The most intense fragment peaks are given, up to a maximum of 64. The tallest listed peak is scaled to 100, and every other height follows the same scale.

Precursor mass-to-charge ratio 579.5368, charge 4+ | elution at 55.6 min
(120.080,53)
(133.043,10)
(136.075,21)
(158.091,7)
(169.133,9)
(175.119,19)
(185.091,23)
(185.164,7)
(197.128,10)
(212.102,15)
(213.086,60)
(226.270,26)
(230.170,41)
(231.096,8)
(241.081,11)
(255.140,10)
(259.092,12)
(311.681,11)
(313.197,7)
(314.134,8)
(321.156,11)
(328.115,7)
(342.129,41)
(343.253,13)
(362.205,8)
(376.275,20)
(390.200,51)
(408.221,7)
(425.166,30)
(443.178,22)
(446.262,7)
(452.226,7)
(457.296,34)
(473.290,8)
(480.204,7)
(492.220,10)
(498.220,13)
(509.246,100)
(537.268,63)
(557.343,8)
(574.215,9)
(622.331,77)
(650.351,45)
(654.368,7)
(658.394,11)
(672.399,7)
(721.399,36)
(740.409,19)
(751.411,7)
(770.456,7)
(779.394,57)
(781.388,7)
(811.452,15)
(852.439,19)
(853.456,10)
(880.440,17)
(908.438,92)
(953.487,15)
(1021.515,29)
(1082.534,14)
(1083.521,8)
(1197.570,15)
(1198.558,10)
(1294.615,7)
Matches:
- (tmt)-C(cam)FIEEIPDETMVIGNYR | secure
Elemental formula: C99[13C]4H160N23[15N]O32S2 | Theoretical neutral mass: 2314.1176 Da | Precursor mass error: +0.2 ppm | Share of listed intensity explained: 72% | Bonds covered: 14 of 16 | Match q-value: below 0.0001 | Residues the ladder does not order: P7-D8, N15-Y16
Identified fragments:
(120.080,53) = immonium F
(133.043,10) = immonium C(cam)
(136.075,21) = immonium Y
(158.091,7) = y1-17
(169.133,9) = ?
(175.119,19) = y1
(185.091,23) = int. PD-28
(185.164,7) = ?
(197.128,10) = ?
(212.102,15) = ?
(213.086,60) = int. PD
(226.270,26) = ?
(230.170,41) = tag ion
(231.096,8) = int. ET
(241.081,11) = int. EE-18
(255.140,10) = ?
(259.092,12) = int. EE
(311.681,11) = ?
(313.197,7) = ?
(314.134,8) = ?
(321.156,11) = y2-17
(328.115,7) = ?
(342.129,41) = int. PDE
(343.253,13) = ?
(362.205,8) = a1
(376.275,20) = ?
(390.200,51) = b1
(408.221,7) = ?
(425.166,30) = ?
(443.178,22) = int. PDET
(446.262,7) = ?
(452.226,7) = y3
(457.296,34) = ?
(473.290,8) = ?
(480.204,7) = ?
(492.220,10) = y4-17
(498.220,13) = ?
(509.246,100) = y4
(537.268,63) = b2
(557.343,8) = ?
(574.215,9) = int. PDETM
(622.331,77) = y5
(650.351,45) = b3
(654.368,7) = ?
(658.394,11) = ?
(672.399,7) = ?
(721.399,36) = y6
(740.409,19) = ?
(751.411,7) = ?
(770.456,7) = ?
(779.394,57) = b4
(781.388,7) = ?
(811.452,15) = ?
(852.439,19) = y7
(853.456,10) = ?
(880.440,17) = a5
(908.438,92) = b5
(953.487,15) = y8
(1021.515,29) = b6
(1082.534,14) = y9
(1083.521,8) = ?
(1197.570,15) = ?
(1198.558,10) = ?
(1294.615,7) = y11

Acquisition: Source species: Homo sapiens. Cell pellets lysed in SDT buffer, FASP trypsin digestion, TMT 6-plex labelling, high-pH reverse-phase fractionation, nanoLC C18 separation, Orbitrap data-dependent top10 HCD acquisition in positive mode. Sample conditions: strain: SaOS-2; material: osteosarcoma cells; tmt mix: MST4 overexpression and empty vector control, three replicates each. Digested with trypsin. For these measurements the instrument was Orbitrap Fusion and fragmentation was done by HCD.